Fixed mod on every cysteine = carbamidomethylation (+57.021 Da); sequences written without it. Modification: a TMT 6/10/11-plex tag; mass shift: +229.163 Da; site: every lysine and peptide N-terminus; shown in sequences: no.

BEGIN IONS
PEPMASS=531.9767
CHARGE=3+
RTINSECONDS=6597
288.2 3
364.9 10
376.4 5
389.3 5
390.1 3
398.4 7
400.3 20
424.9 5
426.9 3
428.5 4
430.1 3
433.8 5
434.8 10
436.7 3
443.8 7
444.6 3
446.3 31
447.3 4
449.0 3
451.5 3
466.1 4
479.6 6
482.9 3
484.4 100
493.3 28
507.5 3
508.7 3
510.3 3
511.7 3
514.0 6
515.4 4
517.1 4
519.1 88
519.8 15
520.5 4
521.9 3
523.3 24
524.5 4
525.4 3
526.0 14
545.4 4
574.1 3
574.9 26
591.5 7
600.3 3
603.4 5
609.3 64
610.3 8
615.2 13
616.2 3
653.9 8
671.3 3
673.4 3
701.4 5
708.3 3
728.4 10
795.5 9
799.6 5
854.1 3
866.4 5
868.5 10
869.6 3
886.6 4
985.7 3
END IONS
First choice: GTGLGLASVYGTIR (99%)
PTMs: only the fixed ones | Molecular formula: C68[13C]4H121N18[15N]O21 | Bond coverage: 8 of 13 | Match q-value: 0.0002 | Taxon: Paratrimastix pyriformis
Labelled peaks: 288.2 [y2] | 364.9 [b6++] | 398.4 [y7++] | 400.3 [b7++] | 433.8 [y8++] | 434.8 [b8-H2O++] | 446.3 [y4] | 447.3 [y4 isotope] | 484.4 [b9-H2O++] | 493.3 [b9++] | 519.1 [y10++] | 526.0 [prec-H2O+++] | 574.9 [b10++] | 609.3 [y5] | 610.3 [y5 isotope] | 615.2 [b5] | 616.2 [b5 isotope] | 708.3 [y6] | 728.4 [b6] | 795.5 [y7] | 799.6 [b7] | 866.4 [y8] | 868.5 [b8-H2O] | 869.6 [b8-H2O isotope] | 886.6 [b8] | 985.7 [b9]

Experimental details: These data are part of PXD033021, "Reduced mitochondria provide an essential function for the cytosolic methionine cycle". The origin of the sample is Paratrimastix pyriformis. Recorded for this sample: material: cells; tmt channels: differential centrifugation subcellular fractions (LOPIT). The proteins were cleaved with trypsin. The mass spectrometer used was Orbitrap Fusion, with CID as the fragmentation method. Fragment m/z values are accurate only to about 0.5.